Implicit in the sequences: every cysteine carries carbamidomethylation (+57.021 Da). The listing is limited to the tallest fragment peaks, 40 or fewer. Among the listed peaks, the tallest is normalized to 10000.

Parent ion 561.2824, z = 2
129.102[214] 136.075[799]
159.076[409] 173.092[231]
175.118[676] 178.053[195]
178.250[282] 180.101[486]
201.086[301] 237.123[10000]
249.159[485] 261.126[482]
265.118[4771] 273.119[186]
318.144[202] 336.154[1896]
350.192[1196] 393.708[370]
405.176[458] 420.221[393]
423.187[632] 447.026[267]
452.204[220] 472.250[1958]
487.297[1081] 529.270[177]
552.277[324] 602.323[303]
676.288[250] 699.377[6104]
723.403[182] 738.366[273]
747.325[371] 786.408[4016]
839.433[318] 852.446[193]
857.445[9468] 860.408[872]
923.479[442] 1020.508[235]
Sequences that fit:
1. TYASPDAIQR	secure
PTMs: none; Explained intensity: 84%; Cleavages seen: 7 of 9; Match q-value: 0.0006; Observed mass: 1120.550 Da
Peak labels: immonium Y 136.075, int(AS) 159.076, y1 175.118, a2 237.123, b2 265.118, b3-H2O 318.144, b3 336.154, y6 2+ 350.192, y7 2+ 393.708, b4-H2O 405.176, y8-H2O 2+ 420.221, b4 423.187, y4 487.297, precursor-H2O 2+ 552.277, y5 602.323, y6 699.377, y7 786.408, y8-H2O 839.433, y8 857.445, y9 1020.508

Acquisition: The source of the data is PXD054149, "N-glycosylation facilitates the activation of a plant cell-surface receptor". Organism: Arabidopsis thaliana. The study investigates how N-glycosylation of the plant receptor kinase MIK2 promotes recognition of SCOOP peptides and co-receptor BAK1 binding. MIK2-HA was immunopurified from transgenic Arabidopsis seedlings and its N-glycosylation sites were mapped by LC-MS/MS; a single run is provided. Sample conditions: material: seedlings, MIK2-HA gel band; genotype: 35S::MIK2-HA overexpression; time: 2 weeks; medium: 1/2 MS plates; extract: anti-HA immunoprecipitation, in-gel trypsin digest. Protease for the digest: trypsin. Acquired on Orbitrap Fusion Lumos with HCD.